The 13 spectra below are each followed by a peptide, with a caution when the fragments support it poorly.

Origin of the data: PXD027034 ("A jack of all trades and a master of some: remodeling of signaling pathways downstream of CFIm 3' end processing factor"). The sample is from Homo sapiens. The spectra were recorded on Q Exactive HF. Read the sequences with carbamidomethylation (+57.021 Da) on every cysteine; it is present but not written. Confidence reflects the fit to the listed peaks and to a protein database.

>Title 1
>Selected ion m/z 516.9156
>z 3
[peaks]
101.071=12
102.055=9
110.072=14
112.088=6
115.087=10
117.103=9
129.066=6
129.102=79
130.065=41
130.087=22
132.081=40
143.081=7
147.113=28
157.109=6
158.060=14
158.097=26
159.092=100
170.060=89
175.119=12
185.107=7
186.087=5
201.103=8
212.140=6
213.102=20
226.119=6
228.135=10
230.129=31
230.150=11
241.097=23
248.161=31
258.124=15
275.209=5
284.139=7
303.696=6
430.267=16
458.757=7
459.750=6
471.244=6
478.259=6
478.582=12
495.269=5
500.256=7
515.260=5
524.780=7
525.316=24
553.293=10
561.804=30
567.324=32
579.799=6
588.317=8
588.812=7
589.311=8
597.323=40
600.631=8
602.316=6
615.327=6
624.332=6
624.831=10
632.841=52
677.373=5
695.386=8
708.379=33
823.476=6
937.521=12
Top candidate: WAAGQNKQHS[Phospho]ITK
ID confidence: strong, 95%
Calculated monoisotopic mass: 1547.7246 Da | Share of listed intensity explained: 52% | Bond coverage: 3 of 12 | Species: Homo sapiens | Precursor neutral mass: 1547.725 Da | Stretches of unproven order: W1-A2, A3-I11
Annotation: 101.071 [Imm-Q], 110.072 [Imm-H], 115.087 [internal-AA-CO], 129.066 [internal-AG], 129.102 [y1-H2O], 130.087 [y1-NH3], 143.081 [internal-AA], 147.113 [y1], 159.092 [Imm-W], 186.087 [internal-GQ], 230.129 [a2], 230.150 [y2-H2O], 248.161 [y2], 258.124 [b2], 430.267 [y4-H3PO4], 561.804 [y10-H3PO4++], 567.324 [y5-H3PO4], 597.323 [y11-H3PO4++], 602.316 [b11-H3PO4++], 632.841 [y12-H3PO4++], 695.386 [y6-H3PO4], 823.476 [y7-H3PO4], 937.521 [y8-H3PO4]

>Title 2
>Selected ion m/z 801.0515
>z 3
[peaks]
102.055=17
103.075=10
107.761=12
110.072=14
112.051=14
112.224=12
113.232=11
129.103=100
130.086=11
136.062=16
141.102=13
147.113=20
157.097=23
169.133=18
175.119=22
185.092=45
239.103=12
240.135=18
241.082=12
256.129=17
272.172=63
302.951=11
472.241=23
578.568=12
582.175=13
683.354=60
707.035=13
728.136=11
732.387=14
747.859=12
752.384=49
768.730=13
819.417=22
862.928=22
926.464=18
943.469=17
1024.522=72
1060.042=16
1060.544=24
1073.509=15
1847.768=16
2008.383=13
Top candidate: unassigned
Precursor neutral mass: 2400.133 Da

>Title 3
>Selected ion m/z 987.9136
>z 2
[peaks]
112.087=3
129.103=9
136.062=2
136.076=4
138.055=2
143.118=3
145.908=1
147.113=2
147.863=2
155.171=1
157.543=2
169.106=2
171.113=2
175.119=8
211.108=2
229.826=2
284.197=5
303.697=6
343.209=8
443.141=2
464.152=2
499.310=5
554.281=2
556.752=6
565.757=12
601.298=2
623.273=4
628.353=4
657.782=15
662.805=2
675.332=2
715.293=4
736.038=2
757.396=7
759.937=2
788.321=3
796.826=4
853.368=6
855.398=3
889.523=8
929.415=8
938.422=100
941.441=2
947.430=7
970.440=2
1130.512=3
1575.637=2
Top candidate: not identified
Precursor neutral mass: 1973.813 Da

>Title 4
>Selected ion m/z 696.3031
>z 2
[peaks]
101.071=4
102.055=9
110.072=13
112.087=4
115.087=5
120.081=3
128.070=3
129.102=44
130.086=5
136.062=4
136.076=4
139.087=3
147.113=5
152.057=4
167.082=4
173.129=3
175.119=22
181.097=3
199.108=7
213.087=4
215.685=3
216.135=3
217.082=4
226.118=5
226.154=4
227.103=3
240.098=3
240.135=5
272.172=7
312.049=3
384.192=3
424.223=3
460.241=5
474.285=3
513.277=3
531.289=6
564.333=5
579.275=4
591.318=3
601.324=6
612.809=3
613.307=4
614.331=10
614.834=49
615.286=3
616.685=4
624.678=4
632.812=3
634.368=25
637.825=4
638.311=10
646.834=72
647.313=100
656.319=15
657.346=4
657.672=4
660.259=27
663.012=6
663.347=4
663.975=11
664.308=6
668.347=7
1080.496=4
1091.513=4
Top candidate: unassigned
Precursor neutral mass: 1390.592 Da

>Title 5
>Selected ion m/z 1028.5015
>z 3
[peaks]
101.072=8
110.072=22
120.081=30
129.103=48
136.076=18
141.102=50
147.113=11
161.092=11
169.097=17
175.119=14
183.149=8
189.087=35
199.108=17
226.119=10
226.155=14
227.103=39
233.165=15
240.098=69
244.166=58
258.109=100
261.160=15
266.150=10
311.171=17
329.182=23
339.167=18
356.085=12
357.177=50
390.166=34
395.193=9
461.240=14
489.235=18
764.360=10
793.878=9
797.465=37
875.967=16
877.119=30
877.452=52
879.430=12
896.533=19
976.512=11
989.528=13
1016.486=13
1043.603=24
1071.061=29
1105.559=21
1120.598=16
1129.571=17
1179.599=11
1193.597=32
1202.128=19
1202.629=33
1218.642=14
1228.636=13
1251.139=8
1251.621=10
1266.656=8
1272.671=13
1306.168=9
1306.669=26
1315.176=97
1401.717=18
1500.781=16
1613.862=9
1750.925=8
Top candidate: TSS[Phospho]VPEYVYNLHLVENDFVGGRSPVPK
ID confidence: strong, 85%
Alternatives: TS[Phospho]SVPEYVYNLHLVENDFVGGRSPVPK (very weak, 10%); T[Phospho]SSVPEYVYNLHLVENDFVGGRSPVPK (very weak, 5%)
These differ only in where the modification sits.
Calculated monoisotopic mass: 3082.4801 Da | Share of listed intensity explained: 62% | Bond coverage: 18 of 26 | Species: Homo sapiens | Precursor neutral mass: 3082.483 Da | Stretches of unproven order: T1-S2, N10-L11, N16-D17, G20-V25
Annotation for the leading candidate: 110.072 [Imm-H], 120.081 [Imm-F], 129.103 [y1-H2O], 136.076 [Imm-Y], 147.113 [y1], 161.092 [a2], 189.087 [b2], 199.108 [internal-PE-CO], 226.155 [y2-H2O], 227.103 [internal-PE], 244.166 [y2], 258.109 [b3-H3PO4], 356.085 [b3], 357.177 [b4-H3PO4], 390.166 [internal-PEY], 489.235 [internal-VPEY], 797.465 [y8], 875.967 [y16++], 896.533 [y9], 989.528 [y18++], 1043.603 [y10], 1071.061 [y19++], 1120.598 [y20++], 1202.128 [y21++], 1202.629 [y21++ M+1], 1266.656 [y22++], 1272.671 [y12], 1306.168 [y23-H2O++], 1306.669 [y23-NH3++], 1315.176 [y23++], 1401.717 [y13], 1500.781 [y14], 1613.862 [y15], 1750.925 [y16]

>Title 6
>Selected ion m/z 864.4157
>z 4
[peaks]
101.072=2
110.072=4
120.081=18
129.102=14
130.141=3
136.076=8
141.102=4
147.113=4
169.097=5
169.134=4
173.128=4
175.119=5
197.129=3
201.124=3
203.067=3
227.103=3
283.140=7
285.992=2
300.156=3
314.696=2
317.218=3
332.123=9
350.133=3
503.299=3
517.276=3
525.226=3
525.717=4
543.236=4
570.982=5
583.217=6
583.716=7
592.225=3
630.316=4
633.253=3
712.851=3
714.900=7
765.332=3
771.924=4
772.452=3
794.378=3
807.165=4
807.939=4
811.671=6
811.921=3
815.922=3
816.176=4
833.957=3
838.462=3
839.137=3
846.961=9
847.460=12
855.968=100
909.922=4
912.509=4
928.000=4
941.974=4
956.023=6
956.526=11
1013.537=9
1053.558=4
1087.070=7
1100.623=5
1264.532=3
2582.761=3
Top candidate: unidentified
Precursor neutral mass: 3453.634 Da

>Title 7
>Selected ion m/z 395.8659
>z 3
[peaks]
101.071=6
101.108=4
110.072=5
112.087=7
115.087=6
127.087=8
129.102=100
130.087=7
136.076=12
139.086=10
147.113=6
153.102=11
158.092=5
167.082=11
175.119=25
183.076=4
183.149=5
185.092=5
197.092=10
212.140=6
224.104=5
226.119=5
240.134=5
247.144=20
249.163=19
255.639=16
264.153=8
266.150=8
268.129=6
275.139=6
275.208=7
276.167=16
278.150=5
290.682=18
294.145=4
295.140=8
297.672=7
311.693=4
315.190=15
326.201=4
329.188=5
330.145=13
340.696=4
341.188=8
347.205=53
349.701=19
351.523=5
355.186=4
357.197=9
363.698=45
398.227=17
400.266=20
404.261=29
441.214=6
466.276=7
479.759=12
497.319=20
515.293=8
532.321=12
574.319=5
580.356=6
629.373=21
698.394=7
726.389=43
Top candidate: no peptide assigned
Precursor neutral mass: 1184.576 Da

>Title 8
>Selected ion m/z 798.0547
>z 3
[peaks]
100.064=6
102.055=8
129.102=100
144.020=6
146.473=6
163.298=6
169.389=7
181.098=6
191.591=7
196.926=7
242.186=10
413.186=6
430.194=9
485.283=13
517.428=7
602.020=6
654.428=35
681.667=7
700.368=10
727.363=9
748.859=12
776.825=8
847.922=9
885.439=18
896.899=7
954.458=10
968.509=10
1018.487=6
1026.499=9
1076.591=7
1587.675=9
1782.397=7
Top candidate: no peptide assigned
Precursor neutral mass: 2391.142 Da

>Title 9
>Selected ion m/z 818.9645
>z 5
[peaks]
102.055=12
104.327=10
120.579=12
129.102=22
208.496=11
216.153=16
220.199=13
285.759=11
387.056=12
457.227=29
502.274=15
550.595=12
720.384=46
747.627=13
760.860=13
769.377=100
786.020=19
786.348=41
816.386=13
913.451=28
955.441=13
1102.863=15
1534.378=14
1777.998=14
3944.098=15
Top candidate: none found
Precursor neutral mass: 4089.786 Da

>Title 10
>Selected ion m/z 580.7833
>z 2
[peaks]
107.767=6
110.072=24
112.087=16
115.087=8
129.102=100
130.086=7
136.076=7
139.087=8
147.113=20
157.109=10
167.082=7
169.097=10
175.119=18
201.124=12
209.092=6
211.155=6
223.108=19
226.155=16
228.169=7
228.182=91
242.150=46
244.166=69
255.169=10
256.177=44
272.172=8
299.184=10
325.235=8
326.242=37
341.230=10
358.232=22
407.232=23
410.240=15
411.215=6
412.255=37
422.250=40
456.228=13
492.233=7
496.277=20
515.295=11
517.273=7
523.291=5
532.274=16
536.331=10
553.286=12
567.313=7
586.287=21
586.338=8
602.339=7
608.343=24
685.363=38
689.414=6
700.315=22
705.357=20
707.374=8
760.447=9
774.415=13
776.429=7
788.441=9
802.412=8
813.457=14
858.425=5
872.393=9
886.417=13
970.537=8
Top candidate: unidentified
Precursor neutral mass: 1159.552 Da

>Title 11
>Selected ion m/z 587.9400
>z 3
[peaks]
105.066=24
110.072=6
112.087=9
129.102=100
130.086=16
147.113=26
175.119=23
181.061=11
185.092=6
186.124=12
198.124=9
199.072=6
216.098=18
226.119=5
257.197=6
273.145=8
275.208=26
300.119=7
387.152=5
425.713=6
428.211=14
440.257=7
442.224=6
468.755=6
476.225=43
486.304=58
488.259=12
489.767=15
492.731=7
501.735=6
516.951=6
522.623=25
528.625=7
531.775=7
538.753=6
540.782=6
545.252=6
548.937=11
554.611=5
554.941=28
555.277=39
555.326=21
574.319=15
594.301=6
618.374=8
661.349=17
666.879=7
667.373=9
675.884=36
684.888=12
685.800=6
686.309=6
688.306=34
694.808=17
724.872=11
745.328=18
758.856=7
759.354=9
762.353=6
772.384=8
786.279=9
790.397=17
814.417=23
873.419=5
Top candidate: unknown
Precursor neutral mass: 1760.798 Da

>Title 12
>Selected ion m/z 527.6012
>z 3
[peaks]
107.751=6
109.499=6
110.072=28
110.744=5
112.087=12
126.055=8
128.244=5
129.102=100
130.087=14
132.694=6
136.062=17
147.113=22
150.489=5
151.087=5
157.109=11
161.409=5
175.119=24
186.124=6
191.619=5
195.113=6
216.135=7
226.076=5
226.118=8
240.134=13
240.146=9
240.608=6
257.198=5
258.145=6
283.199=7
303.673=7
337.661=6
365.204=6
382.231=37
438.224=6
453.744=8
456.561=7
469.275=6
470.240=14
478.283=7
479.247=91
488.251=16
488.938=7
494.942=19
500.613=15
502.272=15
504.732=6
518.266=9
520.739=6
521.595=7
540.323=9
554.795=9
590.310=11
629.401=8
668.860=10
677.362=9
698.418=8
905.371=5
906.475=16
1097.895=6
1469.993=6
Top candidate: unassigned
Precursor neutral mass: 1579.782 Da

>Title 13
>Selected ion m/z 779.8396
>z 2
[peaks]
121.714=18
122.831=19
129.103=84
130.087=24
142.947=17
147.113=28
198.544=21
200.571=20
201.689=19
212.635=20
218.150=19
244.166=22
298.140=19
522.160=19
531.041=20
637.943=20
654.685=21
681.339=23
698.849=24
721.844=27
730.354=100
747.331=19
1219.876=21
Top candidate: unidentified
Precursor neutral mass: 1557.665 Da